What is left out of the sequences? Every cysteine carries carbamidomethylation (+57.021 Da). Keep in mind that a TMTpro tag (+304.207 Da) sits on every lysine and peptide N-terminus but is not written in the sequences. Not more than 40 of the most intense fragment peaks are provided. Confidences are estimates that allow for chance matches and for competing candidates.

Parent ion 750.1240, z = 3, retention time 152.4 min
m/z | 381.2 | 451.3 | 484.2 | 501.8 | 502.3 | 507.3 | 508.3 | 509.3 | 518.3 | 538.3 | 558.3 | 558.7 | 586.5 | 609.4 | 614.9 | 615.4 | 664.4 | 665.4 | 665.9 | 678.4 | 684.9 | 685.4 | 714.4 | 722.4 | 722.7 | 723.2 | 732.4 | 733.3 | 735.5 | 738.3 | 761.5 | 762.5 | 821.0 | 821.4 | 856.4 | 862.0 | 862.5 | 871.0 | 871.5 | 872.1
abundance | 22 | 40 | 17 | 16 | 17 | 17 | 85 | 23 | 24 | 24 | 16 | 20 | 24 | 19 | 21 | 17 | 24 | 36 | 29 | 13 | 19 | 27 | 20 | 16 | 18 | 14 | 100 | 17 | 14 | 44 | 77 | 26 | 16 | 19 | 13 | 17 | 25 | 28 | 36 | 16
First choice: M[Oxidation]LLPNILLTGTPGVGK (confidence 0.90)
Chemical formula: C90[13C]14H180N20[15N]4O27S; Precursor error: -0.9 ppm; Bonds covered: 8 of 15; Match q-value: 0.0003; Protein match: Adenylate kinase isoenzyme 6 (AK6, Q9Y3D8); Protein positions: 1-16; Residues the ladder does not order: M1-L3, P4-T9
Fragment matches:
m/z 451.3: y(1)
m/z 508.3: y(2)
m/z 664.4: y(4)
m/z 761.5: y(5)
m/z 381.2: y(5)^2+
m/z 862.5: y(6)
m/z 678.4: b(3)
m/z 665.4: b(9)^2+
m/z 821.4: b(13)^2+
m/z 871.0: b(14)^2+
m/z 684.9: b(10)-H2O^2+
m/z 735.5: b(11)-H2O^2+
m/z 614.9: b(8)^2+ or y(10)-H2O^2+
m/z 509.3: y(2) 13C
m/z 762.5: y(5) 13C

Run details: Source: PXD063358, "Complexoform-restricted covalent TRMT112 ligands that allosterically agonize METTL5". Sample organism: Homo sapiens. Recorded for this sample: strain: Ramos; material: cells; extract: streptavidin enrichment of probe-labelled proteins (protein-directed ABPP); method: TMT multiplex, MS3, Orbitrap; multiplexed conditions: DMSO or competitors FWG-1A, FWG-1B, FWG-2A, FWG-2B (50 µM, 3 h) followed by alkyne probes FWG-3A, FWG-3B, FWG-4A, FWG-4B (10 µM, 1 h); fraction: 03. For digestion, trypsin was used. Fragmentation: CID. Fragment m/z values are accurate only to about 0.5.